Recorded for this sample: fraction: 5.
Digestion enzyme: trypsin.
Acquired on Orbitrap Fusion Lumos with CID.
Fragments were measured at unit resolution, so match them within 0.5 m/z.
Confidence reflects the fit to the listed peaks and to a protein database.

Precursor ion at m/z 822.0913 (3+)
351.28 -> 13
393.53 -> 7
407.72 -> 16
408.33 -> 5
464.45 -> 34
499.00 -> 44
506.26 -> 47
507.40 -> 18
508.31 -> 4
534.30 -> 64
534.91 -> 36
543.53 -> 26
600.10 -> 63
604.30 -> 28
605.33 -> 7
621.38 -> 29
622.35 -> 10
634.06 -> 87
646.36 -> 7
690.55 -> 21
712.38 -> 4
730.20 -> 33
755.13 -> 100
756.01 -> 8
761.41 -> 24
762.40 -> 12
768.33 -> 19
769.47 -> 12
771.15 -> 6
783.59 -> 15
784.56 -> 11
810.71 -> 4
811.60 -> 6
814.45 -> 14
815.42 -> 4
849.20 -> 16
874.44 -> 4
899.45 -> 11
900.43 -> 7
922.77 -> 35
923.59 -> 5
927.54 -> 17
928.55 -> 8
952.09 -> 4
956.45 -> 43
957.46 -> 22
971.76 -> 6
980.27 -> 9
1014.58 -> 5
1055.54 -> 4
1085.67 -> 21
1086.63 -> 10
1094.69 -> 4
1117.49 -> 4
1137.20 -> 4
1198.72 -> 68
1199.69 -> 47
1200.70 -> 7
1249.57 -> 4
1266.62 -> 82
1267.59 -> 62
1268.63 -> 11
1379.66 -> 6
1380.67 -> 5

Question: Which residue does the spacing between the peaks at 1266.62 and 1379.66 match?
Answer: The gap equals 113.04 and corresponds to leucine or isoleucine (L/I), which has a residue mass of 113.08.

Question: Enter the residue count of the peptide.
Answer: It has 20 residues.

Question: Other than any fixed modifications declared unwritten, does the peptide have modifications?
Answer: Yes. On the peptide: a TMT 6/10/11-plex tag on the N-terminus.

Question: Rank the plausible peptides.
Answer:
- (tmt)-DMQPLLSALPNVGMFDPSFR 0.99

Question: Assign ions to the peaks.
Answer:
mz,ion
351.28,b(4)^2
407.72,b(5)^2
464.45,b(6)^2
506.26,y(4)
507.40,y(4)+i
543.53,b(8)^2
600.10,b(9)^2
604.30,b(3)
605.33,b(3)+i
621.38,y(5)
622.35,y(5)+i
634.06,y(11)^2
690.55,y(12)^2
755.13,b(12)^2
768.33,y(6)
783.59,b(13)^2
814.45,b(5)
815.42,b(5)+i
849.20,b(14)^2
899.45,y(7)
900.43,y(7)+i
922.77,b(15)^2
927.54,b(6)
928.55,b(6)+i
956.45,y(8)
957.46,y(8)+i
980.27,b(16)^2
1014.58,b(7)
1055.54,y(9)
1085.67,b(8)
1086.63,b(8)+i
1198.72,b(9)
1199.69,b(9)+i
1249.57,y(11)-NH3
1266.62,y(11)
1267.59,y(11)+i
1379.66,y(12)
1380.67,y(12)+i

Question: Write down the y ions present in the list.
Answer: y4, y5, y6, y7, y8, y9, y11 and y12.